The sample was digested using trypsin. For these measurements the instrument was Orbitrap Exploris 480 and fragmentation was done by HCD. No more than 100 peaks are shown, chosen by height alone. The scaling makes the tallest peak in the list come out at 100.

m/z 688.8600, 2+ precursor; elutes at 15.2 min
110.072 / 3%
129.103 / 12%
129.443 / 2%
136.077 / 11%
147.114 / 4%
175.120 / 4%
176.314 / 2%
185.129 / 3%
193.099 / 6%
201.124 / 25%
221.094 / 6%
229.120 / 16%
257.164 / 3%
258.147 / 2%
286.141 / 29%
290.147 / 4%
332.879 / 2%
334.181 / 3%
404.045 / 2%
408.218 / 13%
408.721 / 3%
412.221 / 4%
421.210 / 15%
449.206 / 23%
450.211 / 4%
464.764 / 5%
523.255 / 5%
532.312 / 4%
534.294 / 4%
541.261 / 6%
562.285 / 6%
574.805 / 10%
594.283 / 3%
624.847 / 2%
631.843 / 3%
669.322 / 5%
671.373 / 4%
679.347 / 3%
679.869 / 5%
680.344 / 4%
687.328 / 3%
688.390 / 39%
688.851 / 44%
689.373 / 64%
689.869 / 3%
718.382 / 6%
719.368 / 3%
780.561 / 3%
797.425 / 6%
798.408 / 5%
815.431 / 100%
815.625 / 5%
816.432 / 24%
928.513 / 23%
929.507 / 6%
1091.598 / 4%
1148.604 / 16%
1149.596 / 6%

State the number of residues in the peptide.
12 residues in total.

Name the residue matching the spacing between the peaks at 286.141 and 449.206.
A residue mass of 163.063, that of tyrosine (Y), matches the observed gap of 163.065.

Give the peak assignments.
y1 +K at 147.114 | y4 +KEQ at 532.312 | y6 +GE at 718.382 | y7 +P at 815.431 | y7^2+ at 408.218 | y8 +L at 928.513 | y8^2+ at 464.764 | y10 +GY at 1148.604 | y10^2+ at 574.805 | b2 +DI at 229.120 | b3 +G at 286.141 | b4 +Y at 449.206 | b5 +L at 562.285 | y1-H2O at 129.103 | y2-H2O at 257.164 | y7-H2O at 797.425 | y7-NH3 at 798.408 | a2 at 201.124 | a3 at 258.147 | a4 at 421.210 | a5 at 534.294 | parent-NH3^2+ at 680.344 | int(GY-CO) at 193.099 | int(GY) at 221.094 | int(IGY) at 334.181 | int(PGEK) at 412.221 | int(PGEKE) at 541.261 | int(PGEKEQ) at 669.322 | immonium Y at 136.077 | y7^2+ isotope at 408.721 | b4 isotope at 450.211 | y7 isotope at 816.432

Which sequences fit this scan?
DIGYLPGEKEQK
Match probability: 0.99